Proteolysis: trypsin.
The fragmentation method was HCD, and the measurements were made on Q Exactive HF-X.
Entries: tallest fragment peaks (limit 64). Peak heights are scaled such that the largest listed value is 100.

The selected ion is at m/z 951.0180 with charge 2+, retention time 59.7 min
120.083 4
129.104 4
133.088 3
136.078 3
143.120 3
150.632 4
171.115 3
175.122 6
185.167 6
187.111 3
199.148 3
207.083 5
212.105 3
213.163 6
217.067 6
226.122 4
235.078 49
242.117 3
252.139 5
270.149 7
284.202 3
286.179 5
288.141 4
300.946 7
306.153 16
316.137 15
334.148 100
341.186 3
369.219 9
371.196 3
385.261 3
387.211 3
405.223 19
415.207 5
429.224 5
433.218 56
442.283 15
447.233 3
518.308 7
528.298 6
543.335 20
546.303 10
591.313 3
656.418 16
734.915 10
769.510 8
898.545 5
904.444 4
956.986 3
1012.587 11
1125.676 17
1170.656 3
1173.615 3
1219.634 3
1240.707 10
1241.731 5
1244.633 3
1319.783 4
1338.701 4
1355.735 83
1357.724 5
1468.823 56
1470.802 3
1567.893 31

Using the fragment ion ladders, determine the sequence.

Given a precursor m/z of 951.0180 and a charge of 2+, the neutral mass equals 1900.021 Da.

For the y series, read from the C-terminus and start from water plus a proton (19.018):
y1 175.122: +156.104 = R
y3 385.261: +210.139 = a gap that could be L/I + P
y4 442.283: +57.022 = G
y5 543.335: +101.052 = T
y6 656.418: +113.083 = L/I
y7 769.510: +113.092 = L/I
y8 898.545: +129.035 = E
y9 1012.587: +114.042 = N
y10 1125.676: +113.089 = L/I
y11 1240.707: +115.031 = D
y12 1355.735: +115.028 = perhaps D
y13 1468.823: +113.088 = L/I
y14 1567.893: +99.070 = V
Final y -> MH+: 333.14 = a gap that could be F + W

b ions read from the N-terminal end; the starting point is a proton (1.007):
b2 235.078: +234.071 = a gap that could be M(+15.99) + S
b3 334.148: +99.070 = V
b4 433.218: +99.070 = V
b5 546.303: +113.085 = L/I

From these steps alone: (234.071 Da)VVL(115.028 Da)DLNELLTG(210.139 Da)R. L is written for L/I.

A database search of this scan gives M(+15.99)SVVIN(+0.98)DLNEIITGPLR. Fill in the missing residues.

The gap of 234.071 is M(+15.99)S, calculated 234.067.
The gap of 115.028 is N(+0.98), calculated 115.027.
The gap of 210.139 is PL, calculated 210.137.
Total: 1899.998 Da calculated, 1900.021 Da from the precursor.

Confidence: 99%
Matched peaks:
175.122  y1
385.261  y3
442.283  y4
543.335  y5
656.418  y6
769.510  y7
898.545  y8
1012.587  y9
1125.676  y10
1240.707  y11
1355.735  y12
1468.823  y13
734.915  y13++
1567.893  y14
235.078  b2
334.148  b3
433.218  b4
546.303  b5
1338.701  y12-NH3
217.067  b2-H2O
270.149  b3-CH4SO
316.137  b3-H2O
369.219  b4-CH4SO
415.207  b4-H2O
528.298  b5-H2O
207.083  a2
306.153  a3
405.223  a4
518.308  a5
185.167  VI-CO internal
187.111  SV internal
199.148  VV internal
213.163  VI internal
286.179  SVV internal